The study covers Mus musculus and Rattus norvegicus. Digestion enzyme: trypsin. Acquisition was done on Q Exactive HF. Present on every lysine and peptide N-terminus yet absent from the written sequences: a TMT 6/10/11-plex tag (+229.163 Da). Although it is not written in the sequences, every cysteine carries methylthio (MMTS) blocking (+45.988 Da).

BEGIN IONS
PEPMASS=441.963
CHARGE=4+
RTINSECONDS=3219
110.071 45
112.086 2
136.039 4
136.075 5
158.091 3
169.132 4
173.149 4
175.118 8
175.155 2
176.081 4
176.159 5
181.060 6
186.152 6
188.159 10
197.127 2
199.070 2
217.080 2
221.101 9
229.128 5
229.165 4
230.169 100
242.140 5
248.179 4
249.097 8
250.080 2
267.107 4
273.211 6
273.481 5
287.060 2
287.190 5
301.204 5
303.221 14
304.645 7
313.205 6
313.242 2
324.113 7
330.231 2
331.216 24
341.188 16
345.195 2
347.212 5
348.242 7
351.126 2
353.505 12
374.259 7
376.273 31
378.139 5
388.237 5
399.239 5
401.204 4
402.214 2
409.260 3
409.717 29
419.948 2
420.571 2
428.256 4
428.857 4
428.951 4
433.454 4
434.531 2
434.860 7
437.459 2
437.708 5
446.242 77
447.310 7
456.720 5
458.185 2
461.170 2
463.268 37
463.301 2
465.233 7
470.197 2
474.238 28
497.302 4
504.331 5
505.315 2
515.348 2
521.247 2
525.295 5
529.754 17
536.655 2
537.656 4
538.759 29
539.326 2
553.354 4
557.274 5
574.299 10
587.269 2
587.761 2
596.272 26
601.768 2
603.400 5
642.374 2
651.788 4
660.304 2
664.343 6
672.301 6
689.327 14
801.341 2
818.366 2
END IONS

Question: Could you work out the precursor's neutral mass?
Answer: M = (m/z − 1.00728) × 4 = 1763.823 Da.

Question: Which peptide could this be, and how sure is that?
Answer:
* TDQDEEHCRK	0.99

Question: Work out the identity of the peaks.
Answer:
376.27,y1
341.19,y3^2
409.72,y4^2
273.48,y4^3
474.24,y5^2
538.76,y6^2
596.27,y7^2
660.30,y8^2
331.22,b1
446.24,b2
574.30,b3
689.33,b4
818.37,b5
515.35,y2-17
664.34,y3-17
401.20,y4-17^2
465.23,y5-18^2
529.75,y6-18^2
587.27,y7-18^2
587.76,y7-17^2
651.79,y8-17^2
557.27,b3-17
672.30,b4-17
801.34,b5-17
303.22,a1
437.46,precursor-18^4
437.71,precursor-17^4
249.10,internal-EH-18
267.11,internal-EH
287.06,internal-HC
110.07,Imm-H
112.09,Imm-R-17
230.17,intact tag

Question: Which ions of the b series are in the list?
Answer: b1, b2, b3, b4 and b5.

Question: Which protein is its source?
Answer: Proteasomal ubiquitin receptor ADRM1 (Adrm1, Q9JKV1, Mus musculus), residues 114 to 123; it is shared, with other genes numbering 2.

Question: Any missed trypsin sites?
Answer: missed=1; after R9.